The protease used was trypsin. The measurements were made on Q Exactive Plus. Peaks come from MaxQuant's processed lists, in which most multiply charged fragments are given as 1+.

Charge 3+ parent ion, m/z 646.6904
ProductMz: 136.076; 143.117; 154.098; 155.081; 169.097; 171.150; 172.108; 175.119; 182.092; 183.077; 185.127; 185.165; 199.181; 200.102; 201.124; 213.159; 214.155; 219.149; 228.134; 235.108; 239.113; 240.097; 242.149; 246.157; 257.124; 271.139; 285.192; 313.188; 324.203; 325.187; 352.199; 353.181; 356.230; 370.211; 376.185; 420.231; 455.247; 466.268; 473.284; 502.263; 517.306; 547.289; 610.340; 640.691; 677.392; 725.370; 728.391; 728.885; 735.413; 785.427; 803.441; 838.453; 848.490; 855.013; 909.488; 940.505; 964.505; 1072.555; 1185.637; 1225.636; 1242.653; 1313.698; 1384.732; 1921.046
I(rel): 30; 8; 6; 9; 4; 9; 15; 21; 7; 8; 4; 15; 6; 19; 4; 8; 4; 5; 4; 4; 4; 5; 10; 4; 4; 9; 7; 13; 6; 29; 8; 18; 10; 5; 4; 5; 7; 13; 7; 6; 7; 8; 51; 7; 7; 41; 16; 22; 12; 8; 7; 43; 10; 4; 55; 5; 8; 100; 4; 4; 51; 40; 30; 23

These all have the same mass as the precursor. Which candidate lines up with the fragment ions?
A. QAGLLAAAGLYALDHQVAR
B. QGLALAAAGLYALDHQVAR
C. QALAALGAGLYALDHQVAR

Result: A, QAGLLAAAGLYALDHQVAR.

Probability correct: 99%
Peak assignments: y1 (175.119), y2 (246.157), y4 (473.284), y5 (610.340), y6 (725.370), y7 (838.453), y8 (909.488), y8++ (455.247), y9 (1072.555), y10 (1185.637), y11 (1242.653), y12 (1313.698), y13 (1384.732), y14++ (728.391), b2 (200.102), b3 (257.124), b4 (370.211), y11-NH3 (1225.636), b2-H2O (182.092), b2-NH3 (183.077), b3-H2O (239.113), b3-NH3 (240.097), b4-H2O (352.199), b4-NH3 (353.181), b5-NH3 (466.268), b9-H2O (735.413), b10-H2O (848.490), a2 (172.108), p-H2O+++ (640.691), internal LA (185.127), internal QV (228.134), internal YA (235.108), internal AGL (242.149), internal AAAG (271.139), internal AAGL (313.188), imm. Y (136.076)